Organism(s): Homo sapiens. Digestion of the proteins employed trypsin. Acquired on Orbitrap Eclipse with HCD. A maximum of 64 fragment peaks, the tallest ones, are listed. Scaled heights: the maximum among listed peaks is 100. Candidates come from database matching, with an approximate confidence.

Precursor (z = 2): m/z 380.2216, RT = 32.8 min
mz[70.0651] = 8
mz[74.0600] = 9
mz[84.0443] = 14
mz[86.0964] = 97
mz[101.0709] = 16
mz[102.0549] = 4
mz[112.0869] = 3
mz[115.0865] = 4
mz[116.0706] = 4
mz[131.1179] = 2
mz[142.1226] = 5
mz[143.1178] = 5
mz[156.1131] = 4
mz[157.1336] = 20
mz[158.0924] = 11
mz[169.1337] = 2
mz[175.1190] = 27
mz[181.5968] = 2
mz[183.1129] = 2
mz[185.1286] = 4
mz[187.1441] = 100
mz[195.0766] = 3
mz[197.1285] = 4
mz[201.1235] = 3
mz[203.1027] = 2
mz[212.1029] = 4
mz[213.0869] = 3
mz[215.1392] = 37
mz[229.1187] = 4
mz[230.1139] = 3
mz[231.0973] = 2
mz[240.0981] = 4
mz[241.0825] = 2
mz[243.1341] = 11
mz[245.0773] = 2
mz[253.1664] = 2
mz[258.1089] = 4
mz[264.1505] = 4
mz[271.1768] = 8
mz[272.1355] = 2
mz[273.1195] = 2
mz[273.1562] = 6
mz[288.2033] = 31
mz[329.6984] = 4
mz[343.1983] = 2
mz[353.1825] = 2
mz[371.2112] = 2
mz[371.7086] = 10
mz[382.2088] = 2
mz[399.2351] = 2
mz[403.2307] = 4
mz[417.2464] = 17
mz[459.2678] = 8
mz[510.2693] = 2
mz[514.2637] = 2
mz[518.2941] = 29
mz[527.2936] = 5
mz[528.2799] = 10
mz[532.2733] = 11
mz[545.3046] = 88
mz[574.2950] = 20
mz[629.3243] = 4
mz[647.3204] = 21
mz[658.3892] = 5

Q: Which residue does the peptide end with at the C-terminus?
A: Residue: arginine (R).

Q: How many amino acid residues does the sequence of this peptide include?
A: Length: 7 residues.

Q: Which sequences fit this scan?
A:
* TLAGEIR (95%)

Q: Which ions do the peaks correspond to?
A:
| m/z | ion |
|---|---|
| 74.0600 | a1 |
| 84.0443 | imm E-H2O |
| 86.0964 | imm L/I |
| 102.0549 | imm E |
| 112.0869 | imm R-NH3 |
| 157.1336 | int(LA-CO) |
| 158.0924 | y1-NH3 |
| 175.1190 | y1 |
| 185.1286 | int(LA) |
| 187.1441 | a2 |
| 197.1285 | b2-H2O |
| 215.1392 | b2 |
| 240.0981 | int(AGE-H2O) |
| 243.1341 | int(EI) |
| 258.1089 | int(AGE) |
| 264.1505 | y5-H2O++ |
| 271.1768 | y2-NH3 |
| 273.1562 | y5++ |
| 288.2033 | y2 |
| 329.6984 | y6++ |
| 343.1983 | b4 |
| 371.7086 | p-NH3++ |
| 399.2351 | y3-H2O |
| 417.2464 | y3 |
| 527.2936 | y5-H2O |
| 528.2799 | y5-NH3 |
| 545.3046 | y5 |
| 658.3892 | y6 |

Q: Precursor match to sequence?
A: Since the calculated m/z is 380.2216, the error works out to 0.0 ppm.

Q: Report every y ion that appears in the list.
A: y1, y2, y3, y5 and y6.

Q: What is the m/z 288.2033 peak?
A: m/z 288.2033 is identified as y2, representing the last 2 residues (IR), charge 1+.

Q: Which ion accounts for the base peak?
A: m/z 187.1441 is a2: the first 2 residues (TL), charge 1+, minus CO.